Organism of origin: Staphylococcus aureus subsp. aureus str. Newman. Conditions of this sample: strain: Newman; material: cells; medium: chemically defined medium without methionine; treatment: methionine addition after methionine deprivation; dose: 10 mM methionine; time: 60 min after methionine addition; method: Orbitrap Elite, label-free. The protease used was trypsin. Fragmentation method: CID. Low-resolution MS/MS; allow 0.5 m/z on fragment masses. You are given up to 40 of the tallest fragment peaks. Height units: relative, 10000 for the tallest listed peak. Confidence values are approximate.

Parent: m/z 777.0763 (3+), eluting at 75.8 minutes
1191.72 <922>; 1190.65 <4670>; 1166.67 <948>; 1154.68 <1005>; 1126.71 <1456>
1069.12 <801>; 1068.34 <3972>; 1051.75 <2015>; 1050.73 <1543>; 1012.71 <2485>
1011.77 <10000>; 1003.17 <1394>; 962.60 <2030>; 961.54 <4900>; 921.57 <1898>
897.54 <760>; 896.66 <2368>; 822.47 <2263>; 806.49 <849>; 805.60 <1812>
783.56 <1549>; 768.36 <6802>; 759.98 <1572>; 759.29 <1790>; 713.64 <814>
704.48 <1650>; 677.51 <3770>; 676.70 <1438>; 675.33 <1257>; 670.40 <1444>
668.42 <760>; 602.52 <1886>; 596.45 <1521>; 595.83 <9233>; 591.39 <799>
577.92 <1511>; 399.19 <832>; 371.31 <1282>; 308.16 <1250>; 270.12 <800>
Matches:
1) [Carbamidomethyl]-HIYAQIIDDNKGVTLAQASSK, probability 60%
2) H[Carbamidomethyl]IYAQIIDDNKGVTLAQASSK, probability 25%
Protein match: Large ribosomal subunit protein uL18 (rplR, A6QJ76); Location: 39-59; Observed mass: 2328.207 Da
Annotated peaks (first sequence):
  308.16 b2
  591.39 y6
  602.52 y12++
  670.40 b5
  704.48 y7
  713.64 b12++
  783.56 b6
  805.60 y8
  806.49 y8 13C
  896.66 b7
  897.54 b7 13C
  961.54 y10
  962.60 y10 13C
  1011.77 y19++
  1068.34 y20++
  1126.71 b9